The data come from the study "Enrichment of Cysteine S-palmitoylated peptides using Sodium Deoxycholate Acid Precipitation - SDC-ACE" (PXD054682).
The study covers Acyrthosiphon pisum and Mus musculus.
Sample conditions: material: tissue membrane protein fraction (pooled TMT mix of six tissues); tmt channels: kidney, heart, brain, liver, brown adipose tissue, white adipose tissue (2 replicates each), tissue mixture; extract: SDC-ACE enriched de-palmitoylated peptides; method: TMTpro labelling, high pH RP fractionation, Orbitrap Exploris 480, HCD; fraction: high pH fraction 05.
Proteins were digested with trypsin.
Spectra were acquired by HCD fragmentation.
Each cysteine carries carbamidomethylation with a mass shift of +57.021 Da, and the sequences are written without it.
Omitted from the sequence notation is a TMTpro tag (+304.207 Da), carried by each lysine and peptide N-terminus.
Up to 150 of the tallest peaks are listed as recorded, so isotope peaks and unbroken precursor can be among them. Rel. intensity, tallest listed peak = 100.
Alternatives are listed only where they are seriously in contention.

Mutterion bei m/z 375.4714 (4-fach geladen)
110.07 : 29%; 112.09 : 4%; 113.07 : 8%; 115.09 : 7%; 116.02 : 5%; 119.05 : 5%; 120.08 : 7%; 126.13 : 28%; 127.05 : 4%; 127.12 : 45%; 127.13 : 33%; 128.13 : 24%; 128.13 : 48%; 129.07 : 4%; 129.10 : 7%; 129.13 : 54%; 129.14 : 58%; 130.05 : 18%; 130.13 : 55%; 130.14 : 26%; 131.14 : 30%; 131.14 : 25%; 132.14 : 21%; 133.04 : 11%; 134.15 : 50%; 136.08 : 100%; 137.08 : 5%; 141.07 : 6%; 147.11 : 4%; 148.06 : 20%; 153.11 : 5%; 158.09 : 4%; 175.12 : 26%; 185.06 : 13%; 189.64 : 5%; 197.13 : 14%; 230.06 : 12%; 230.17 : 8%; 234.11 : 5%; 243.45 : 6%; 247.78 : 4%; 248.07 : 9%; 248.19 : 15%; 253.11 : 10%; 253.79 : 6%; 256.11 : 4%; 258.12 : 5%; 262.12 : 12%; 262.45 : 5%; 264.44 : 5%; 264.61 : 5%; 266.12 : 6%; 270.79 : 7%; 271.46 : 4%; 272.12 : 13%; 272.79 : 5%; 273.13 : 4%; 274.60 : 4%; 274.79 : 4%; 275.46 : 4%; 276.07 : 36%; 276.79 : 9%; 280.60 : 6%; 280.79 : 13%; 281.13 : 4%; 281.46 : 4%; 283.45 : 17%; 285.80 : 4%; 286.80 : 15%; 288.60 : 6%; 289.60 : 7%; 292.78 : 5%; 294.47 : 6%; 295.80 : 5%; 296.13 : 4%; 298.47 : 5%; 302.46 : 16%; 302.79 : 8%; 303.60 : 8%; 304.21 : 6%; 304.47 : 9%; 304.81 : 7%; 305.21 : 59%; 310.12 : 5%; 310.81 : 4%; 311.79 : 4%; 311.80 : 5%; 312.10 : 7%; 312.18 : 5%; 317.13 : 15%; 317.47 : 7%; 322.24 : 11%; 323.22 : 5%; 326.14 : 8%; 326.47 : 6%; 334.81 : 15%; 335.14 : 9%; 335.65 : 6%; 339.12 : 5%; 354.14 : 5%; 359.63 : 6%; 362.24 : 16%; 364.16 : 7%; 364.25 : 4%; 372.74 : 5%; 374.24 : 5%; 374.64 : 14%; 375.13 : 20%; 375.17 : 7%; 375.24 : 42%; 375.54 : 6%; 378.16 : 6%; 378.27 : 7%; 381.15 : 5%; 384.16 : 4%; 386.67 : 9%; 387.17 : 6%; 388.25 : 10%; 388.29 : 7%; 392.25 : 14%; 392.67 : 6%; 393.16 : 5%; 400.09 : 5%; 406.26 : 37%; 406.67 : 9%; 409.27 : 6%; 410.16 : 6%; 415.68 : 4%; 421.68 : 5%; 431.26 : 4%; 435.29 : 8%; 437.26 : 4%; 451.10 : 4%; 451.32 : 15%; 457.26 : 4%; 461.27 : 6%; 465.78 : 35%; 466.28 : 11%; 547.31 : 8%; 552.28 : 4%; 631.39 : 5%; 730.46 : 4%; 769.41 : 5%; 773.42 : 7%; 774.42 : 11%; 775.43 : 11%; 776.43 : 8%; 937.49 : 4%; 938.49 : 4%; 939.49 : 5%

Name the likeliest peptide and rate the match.
#1 TYGEHKR (0.98)

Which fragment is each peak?
imm(H) (110.07); imm(R-17) (112.09); reporter (126.13); reporter (127.12); reporter (127.13); reporter (128.13); reporter (128.13); reporter (129.13); reporter (129.14); reporter (130.13); reporter (130.14); reporter (131.14); reporter (131.14); reporter (132.14); reporter (134.15); imm(Y) (136.08); imm(Y)+i (137.08); y1-17 (158.09); y1 (175.12); y2(2+) (304.21); intact tag (305.21); y3(2+) (372.74); a1 (378.27); b1 (406.26); y4(2+) (437.26); y5-17(2+) (457.26); y5(2+) (465.78); y5(2+)+i (466.28); y6(2+) (547.31)